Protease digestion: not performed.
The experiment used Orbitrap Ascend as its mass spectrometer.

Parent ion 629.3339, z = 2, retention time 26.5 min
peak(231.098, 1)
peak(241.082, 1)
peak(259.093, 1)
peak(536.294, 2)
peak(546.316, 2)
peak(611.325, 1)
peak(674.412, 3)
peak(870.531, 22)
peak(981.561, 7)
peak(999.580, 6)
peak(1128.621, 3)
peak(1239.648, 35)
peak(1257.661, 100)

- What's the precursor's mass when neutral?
  Computed: 1256.653 Da. Method: (m/z − 1.00728) × 2.

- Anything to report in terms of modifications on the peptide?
  No modifications to list.

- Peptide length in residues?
  A total of 10 residues.

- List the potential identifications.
  EEEPVKKRGW
How sure: secure, 99%
Competing matches: none found

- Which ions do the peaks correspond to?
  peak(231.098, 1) a2
peak(241.082, 1) b2-18
peak(259.093, 1) b2
peak(536.294, 2) ?
peak(546.316, 2) y4
peak(611.325, 1) ?
peak(674.412, 3) y5
peak(870.531, 22) y7
peak(981.561, 7) y8-18
peak(999.580, 6) y8
peak(1128.621, 3) y9
peak(1239.648, 35) ?
peak(1257.661, 100) precursor

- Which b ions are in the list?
  b2.